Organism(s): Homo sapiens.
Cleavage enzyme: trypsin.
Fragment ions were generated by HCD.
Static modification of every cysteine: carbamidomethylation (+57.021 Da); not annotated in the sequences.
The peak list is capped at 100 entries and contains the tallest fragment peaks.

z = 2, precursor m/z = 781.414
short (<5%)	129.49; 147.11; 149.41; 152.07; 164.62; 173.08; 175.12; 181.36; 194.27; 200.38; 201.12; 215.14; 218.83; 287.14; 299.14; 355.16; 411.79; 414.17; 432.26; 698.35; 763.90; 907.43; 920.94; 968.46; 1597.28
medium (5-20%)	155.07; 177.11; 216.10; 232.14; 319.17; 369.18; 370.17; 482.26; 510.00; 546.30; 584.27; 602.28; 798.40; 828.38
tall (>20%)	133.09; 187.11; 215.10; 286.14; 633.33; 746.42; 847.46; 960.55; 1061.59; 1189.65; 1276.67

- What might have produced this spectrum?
  DVASQTLTISNLSGR (0.99)

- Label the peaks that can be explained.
    175.12 y1
  187.11 a2
  201.12 int(IS)
  215.10 b2
  215.14 int(TL)
  216.10 int(SQ)
  232.14 y2
  286.14 b3
  319.17 y3
  355.16 b4-H2O
  432.26 y4
  546.30 y5
  584.27 b6-H2O
  602.28 b6
  633.33 y6
  746.42 y7
  798.40 b8-H2O
  847.46 y8
  960.55 y9
  1061.59 y10
  1189.65 y11
  1276.67 y12

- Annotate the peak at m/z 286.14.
  Identity of m/z 286.14: b3 - the first 3 residues (DVA), charge 1+.

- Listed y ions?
  y1, y2, y3, y4, y5, y6, y7, y8, y9, y10, y11 and y12.